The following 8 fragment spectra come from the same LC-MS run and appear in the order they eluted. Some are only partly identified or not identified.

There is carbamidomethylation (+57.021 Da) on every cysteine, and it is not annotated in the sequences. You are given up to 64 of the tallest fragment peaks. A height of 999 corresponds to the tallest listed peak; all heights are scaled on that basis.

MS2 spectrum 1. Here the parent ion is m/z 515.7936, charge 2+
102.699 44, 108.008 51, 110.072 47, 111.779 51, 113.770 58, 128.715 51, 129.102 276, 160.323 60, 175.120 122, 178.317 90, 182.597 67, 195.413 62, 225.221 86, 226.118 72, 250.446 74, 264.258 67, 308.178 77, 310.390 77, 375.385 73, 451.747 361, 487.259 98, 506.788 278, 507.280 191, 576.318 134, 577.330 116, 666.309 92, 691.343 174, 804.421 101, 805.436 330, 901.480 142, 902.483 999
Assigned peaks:
mz,ion
175.120,y1
576.318,y5
691.343,y6
804.421,y7
901.480,y8
902.483,y8 13C
Candidates:
1) KPLDNSSIR via the M+1 peak | 90%
Calculated mass: 1028.5615 Da
Intensity explained: 37%
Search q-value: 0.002

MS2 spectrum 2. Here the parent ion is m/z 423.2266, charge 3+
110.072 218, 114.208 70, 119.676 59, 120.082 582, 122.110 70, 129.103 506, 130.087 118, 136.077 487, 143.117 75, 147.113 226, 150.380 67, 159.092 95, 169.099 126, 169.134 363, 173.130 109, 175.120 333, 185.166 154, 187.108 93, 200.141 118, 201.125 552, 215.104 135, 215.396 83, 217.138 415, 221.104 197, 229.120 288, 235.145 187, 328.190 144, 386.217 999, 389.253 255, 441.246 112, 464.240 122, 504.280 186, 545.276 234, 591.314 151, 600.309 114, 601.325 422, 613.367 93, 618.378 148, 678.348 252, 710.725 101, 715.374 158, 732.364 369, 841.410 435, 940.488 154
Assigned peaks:
mz,ion
147.113,y1
389.253,y3
504.280,y4
591.314,y5
678.348,y6
841.410,y7
940.488,y8
215.104,b2
328.190,b3
129.103,y1-18
130.087,y1-17
187.108,a2
136.077,imm(Y)
Candidates:
1) VDIVYSSN[Deamidated]NKK | 95%
Calculated mass: 1266.6456 Da
Intensity explained: 31%
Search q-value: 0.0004

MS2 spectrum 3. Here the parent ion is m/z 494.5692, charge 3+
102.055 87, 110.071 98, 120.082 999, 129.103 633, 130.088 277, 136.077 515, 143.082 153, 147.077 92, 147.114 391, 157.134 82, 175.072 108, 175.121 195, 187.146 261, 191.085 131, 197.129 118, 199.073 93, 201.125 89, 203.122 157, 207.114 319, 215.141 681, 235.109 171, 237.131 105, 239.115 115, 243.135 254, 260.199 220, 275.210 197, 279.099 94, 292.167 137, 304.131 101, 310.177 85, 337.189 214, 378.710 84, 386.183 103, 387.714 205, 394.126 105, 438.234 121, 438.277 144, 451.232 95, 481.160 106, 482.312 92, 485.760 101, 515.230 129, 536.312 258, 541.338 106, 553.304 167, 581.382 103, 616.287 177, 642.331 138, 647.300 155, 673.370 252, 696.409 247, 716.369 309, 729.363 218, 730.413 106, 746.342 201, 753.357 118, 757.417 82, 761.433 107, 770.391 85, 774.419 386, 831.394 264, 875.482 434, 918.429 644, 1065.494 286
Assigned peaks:
mz,ion
147.114,y1
275.210,y2
438.277,y3
553.304,y4
716.369,y5
831.394,y6
918.429,y7
1065.494,y8
243.135,b2
129.103,y1-18
130.088,y1-17
215.141,a2
394.126,internal DYD
481.160,internal SDYD
102.055,imm(E)
120.082,imm(F)
136.077,imm(Y)
Candidates:
1) IESSFSDYDYKK | 99%
Calculated mass: 1480.6722 Da
Intensity explained: 46%
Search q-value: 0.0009

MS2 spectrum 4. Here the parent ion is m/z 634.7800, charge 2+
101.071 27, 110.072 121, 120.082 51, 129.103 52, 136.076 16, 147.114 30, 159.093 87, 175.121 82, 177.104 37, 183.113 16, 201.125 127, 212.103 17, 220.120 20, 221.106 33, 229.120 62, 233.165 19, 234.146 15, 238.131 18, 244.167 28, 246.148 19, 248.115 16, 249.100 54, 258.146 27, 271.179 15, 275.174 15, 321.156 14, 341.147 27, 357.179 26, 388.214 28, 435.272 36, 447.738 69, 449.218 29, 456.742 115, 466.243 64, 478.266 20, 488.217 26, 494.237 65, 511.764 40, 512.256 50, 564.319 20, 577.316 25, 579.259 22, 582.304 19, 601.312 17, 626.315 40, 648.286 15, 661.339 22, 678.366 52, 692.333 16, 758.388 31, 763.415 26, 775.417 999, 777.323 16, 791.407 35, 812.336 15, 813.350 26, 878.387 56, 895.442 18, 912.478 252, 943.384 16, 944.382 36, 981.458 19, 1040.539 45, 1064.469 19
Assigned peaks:
mz,ion
147.114,y1
275.174,y2
648.286,y5
777.323,y6
878.387,y7
1064.469,y8
129.103,y1-18
258.146,y2-17
177.104,a2
101.071,imm(Q)
120.082,imm(F)
159.093,imm(W)
Candidates:
1) GFWTEEQ[Deamidated]DQK | 80%
2) GFWTEEQDQ[Deamidated]K | 5%
The fragments leave the site open.

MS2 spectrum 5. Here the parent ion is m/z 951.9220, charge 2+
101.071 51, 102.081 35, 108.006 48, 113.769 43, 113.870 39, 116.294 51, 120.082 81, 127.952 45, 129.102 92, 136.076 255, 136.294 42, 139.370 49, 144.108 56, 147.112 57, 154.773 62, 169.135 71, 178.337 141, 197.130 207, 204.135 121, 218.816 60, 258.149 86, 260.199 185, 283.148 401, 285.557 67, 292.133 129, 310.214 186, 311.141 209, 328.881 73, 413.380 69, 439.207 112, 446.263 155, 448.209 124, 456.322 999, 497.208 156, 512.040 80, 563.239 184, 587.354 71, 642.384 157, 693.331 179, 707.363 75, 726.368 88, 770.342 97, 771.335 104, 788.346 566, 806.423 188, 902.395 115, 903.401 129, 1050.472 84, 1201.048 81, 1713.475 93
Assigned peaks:
mz,ion
147.112,y1
204.135,y2
448.209,y4
563.239,y5
788.346,y7
902.395,y8
311.141,b2
439.207,b3
129.102,y1-18
770.342,y7-18
771.335,y7-17
283.148,a2
101.071,imm(Q)
120.082,imm(F)
136.076,imm(Y)
903.401,y8 13C
Candidates:
1) FYQANTEFNPQDEN[Deamidated]GK | 90%
Calculated mass: 1901.8068 Da
Intensity explained: 39%
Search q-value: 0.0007

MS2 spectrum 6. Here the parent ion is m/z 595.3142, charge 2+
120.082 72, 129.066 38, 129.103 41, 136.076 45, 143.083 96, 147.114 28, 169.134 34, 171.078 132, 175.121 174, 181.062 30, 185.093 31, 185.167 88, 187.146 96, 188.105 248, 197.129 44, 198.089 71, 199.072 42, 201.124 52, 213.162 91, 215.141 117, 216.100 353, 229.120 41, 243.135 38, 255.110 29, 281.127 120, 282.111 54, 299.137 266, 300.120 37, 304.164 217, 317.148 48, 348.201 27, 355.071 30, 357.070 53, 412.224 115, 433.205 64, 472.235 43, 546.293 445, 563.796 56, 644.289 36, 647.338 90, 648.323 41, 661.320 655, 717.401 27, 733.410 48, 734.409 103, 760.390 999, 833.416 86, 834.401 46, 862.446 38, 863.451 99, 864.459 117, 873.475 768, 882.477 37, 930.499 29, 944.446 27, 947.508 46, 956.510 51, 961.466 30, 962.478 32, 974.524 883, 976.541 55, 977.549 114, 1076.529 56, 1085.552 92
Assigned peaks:
mz,ion
175.121,y1
304.164,y2
433.205,y3
546.293,y4
661.320,y5
760.390,y6
873.475,y7
974.524,y8
216.100,b2
317.148,b3
644.289,y5-17
956.510,y8-18
198.089,b2-18
199.072,b2-17
299.137,b3-18
300.120,b3-17
412.224,b4-18
188.105,a2
185.167,internal LV-28
187.146,internal TL-28
197.129,internal TL-18
201.124,internal DL-28
213.162,internal LV
215.141,internal TL
229.120,internal DL
243.135,internal LQ[Deamidated]
Candidates:
1) NTTLVDLQ[Deamidated]ER | 99%
Calculated mass: 1188.5986 Da
Intensity explained: 74%
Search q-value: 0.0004

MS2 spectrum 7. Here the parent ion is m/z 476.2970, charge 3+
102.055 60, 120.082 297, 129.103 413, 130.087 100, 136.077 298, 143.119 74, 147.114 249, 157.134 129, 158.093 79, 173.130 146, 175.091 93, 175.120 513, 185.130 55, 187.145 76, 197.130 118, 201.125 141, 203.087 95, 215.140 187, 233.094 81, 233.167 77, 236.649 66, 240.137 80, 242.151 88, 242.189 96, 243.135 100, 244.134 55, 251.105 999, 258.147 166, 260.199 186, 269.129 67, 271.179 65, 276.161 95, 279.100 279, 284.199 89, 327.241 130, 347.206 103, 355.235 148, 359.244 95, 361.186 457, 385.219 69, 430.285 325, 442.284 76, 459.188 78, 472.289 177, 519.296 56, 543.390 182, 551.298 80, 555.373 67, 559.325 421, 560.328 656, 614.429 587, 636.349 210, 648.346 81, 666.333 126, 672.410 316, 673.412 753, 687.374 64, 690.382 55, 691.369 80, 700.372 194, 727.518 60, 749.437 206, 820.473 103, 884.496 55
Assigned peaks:
mz,ion
147.114,y1
260.199,y2
187.145,y3^2
543.390,y5
614.429,y6
727.518,y7
242.189,b2
700.372,b7
884.496,b9
129.103,y1-18
130.087,y1-17
519.296,b11-17^2
Candidates:
1) LKQGQ[Deamidated]SGIALGLIK | 60%
2) LKQ[Deamidated]GQSGIALGLIK | 35%
The fragments leave the site open.

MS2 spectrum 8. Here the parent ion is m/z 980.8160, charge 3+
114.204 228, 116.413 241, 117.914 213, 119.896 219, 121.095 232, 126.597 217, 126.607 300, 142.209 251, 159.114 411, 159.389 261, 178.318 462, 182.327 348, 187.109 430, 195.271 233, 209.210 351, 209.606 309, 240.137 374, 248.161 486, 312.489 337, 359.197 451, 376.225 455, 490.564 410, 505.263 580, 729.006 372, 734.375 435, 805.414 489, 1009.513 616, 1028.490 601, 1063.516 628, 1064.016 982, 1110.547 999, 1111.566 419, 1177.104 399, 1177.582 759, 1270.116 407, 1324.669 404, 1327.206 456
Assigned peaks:
mz,ion
248.161,y2
376.225,y3
505.263,y4
734.375,y6
805.414,y7
1009.513,y9
1110.547,y10
1324.669,y12
1028.490,y18^2
1064.016,y19^2
1177.582,y21^2
1270.116,y23^2
187.109,b2
359.197,y3-17
1111.566,y20-18^2
240.137,b3-18
159.114,a2
Candidates:
1) VSAGSGQNLASQ[Deamidated]TYNHTITGFATQEQTK | 50%
2) VSAGSGQNLASQTYN[Deamidated]HTITGFATQEQTK | 30%
The fragments leave the site open.

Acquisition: The protein sample was treated with trypsin for digestion. The fragmentation method was HCD, and the measurements were made on Orbitrap Fusion Lumos.